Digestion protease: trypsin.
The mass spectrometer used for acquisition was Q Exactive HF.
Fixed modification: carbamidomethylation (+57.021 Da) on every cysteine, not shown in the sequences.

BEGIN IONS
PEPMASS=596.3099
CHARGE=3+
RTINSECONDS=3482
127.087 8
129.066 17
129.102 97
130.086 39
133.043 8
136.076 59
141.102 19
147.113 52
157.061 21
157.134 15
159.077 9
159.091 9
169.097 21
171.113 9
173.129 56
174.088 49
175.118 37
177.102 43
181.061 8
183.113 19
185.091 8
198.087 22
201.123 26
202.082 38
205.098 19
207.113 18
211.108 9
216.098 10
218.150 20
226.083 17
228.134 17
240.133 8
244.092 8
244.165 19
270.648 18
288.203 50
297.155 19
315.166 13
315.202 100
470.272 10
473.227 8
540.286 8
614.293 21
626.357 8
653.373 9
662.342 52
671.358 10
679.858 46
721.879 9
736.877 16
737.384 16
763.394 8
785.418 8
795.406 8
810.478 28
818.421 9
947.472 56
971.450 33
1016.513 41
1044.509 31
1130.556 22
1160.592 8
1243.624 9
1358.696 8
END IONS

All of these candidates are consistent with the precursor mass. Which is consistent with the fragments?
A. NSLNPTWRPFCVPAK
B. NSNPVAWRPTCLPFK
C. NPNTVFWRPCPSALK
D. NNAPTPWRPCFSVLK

A = NSLNPTWRPFCVPAK. Matched b and y ion counts: 10 for A, 2 for B, 1 for C and 1 for D.

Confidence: confident
Annotated peaks: 129.102 -> y1-H2O, 130.086 -> y1-NH3, 133.043 -> imm C(cam), 147.113 -> y1, 159.091 -> imm W, 174.088 -> a2, 201.123 -> y2-NH3, 202.082 -> b2, 218.150 -> y2, 297.155 -> b3-H2O, 315.166 -> b3, 315.202 -> y3, 679.858 -> y11^2, 736.877 -> y12^2, 737.384 -> y12^2+i, 818.421 -> y7, 1160.592 -> y9, 1358.696 -> y11